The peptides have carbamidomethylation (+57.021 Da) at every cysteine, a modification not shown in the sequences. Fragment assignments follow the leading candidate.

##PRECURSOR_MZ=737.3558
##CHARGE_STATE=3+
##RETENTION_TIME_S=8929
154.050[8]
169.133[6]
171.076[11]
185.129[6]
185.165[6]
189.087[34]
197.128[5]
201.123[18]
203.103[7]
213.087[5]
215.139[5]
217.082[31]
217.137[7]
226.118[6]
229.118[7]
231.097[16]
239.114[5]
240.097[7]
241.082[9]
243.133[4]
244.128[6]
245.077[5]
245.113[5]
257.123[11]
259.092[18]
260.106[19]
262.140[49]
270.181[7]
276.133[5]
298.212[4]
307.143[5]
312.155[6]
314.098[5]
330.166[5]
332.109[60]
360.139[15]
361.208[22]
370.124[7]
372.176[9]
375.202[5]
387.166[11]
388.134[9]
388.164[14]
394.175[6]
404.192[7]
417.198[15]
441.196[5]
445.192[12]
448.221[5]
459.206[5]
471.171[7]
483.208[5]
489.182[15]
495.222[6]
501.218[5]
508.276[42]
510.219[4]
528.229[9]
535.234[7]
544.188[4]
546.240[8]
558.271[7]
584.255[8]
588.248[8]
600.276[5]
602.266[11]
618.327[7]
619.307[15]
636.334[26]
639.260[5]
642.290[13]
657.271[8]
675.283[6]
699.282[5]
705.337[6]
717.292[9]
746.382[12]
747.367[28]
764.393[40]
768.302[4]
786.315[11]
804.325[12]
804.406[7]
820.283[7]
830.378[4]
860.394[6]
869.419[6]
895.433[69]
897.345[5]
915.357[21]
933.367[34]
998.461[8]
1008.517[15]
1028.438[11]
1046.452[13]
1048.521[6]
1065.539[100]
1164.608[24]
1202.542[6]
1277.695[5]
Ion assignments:
262.140  y2 +DK
361.208  y3 +V
508.276  y4 +F
636.334  y5 +Q
764.393  y6 +Q
895.433  y7 +M
448.221  y7 2+
1008.517  y8 +L
1065.539  y9 +G
1164.608  y10 +V
1277.695  y11 +L
217.082  b2 +SE
332.109  b3 +D
445.192  b4 +I
546.240  b5 +T
675.283  b6 +E
804.325  b7 +E
933.367  b8 +E
1046.452  b9 +L
1202.542  b11 +VG
244.128  y2-H2O
245.113  y2-NH3
618.327  y5-H2O
619.307  y5-NH3
746.382  y6-H2O
747.367  y6-NH3
1048.521  y9-NH3
314.098  b3-H2O
528.229  b5-H2O
657.271  b6-H2O
786.315  b7-H2O
915.357  b8-H2O
1028.438  b9-H2O
189.087  a2
417.198  a4
197.128  int. IT-H2O
201.123  int. DI-CO
203.103  int. TE-CO
213.087  int. TE-H2O
215.139  int. IT
229.118  int. DI
231.097  int. TE
241.082  int. EE-H2O
243.133  int. EL
245.077  int. ED
257.123  int. QQ
259.092  int. EE
260.106  int. MQ
270.181  int. LVG
276.133  int. QF
312.155  int. DIT-H2O
330.166  int. DIT
360.139  int. TEE
370.124  int. EEE-H2O
372.176  int. EEL
375.202  int. QFV
388.134  int. EEE
388.164  int. MQQ
404.192  int. QQF
459.206  int. EDIT
489.182  int. TEEE
501.218  int. EEEL
535.234  int. MQQF
Match: SEDITEEELVGLMQQFVDK (prob. 99%)
Mods: none
Elemental formula: C95H152N22O36S
Calculated mass: 2209.0460 Da
Precursor error: -0.2 ppm
Matched intensity: 81%
Protein's organism: Dicentrarchus labrax
Observed mass: 2209.046 Da
Residues whose order the peaks leave open: S1-E2, D18-K19

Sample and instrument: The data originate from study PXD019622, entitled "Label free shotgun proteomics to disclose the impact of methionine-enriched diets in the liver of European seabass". The biological material was derived from Dicentrarchus labrax. Sample conditions: material: liver; time: 85 days of feeding. The proteins were cleaved with trypsin. Instrument used: Q Exactive.